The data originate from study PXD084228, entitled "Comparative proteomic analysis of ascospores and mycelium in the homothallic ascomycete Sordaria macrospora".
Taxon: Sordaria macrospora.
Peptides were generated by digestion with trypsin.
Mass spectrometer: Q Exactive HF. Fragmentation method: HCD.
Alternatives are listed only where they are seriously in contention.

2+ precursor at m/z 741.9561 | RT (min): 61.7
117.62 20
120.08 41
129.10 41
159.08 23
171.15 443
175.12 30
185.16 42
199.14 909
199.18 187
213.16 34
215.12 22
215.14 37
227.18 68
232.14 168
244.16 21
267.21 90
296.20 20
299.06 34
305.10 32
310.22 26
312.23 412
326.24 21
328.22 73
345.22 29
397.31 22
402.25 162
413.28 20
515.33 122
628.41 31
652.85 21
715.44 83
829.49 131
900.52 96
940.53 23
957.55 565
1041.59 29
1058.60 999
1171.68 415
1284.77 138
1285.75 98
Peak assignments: 159.08 is TG internal; 171.15 is a2; 175.12 is y1; 185.16 is VI-CO internal; 199.14 is b2; 213.16 is VI internal; 215.14 is IT internal; 227.18 is II internal; 232.14 is y2; 310.22 is IIT-H2O internal; 312.23 is b3; 326.24 is VII internal; 328.22 is IIT internal; 345.22 is y3; 402.25 is y4; 515.33 is y5; 628.41 is y6; 829.49 is y8; 900.52 is y9; 957.55 is y10; 1058.60 is y11; 1171.68 is y12; 1284.77 is y13
Best candidate: VVIITGANSILGIGR - very high, 99%
Modifications: none | Monoisotopic mass: 1481.8930 Da | Intensity explained: 86% | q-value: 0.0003 | Source protein: Uncharacterized protein (SMACR_04100, A0A8S8ZIG9) | Organism: Sordaria macrospora | Neutral mass: 1481.898 Da | Order not fixed by the main ion series: N8-S9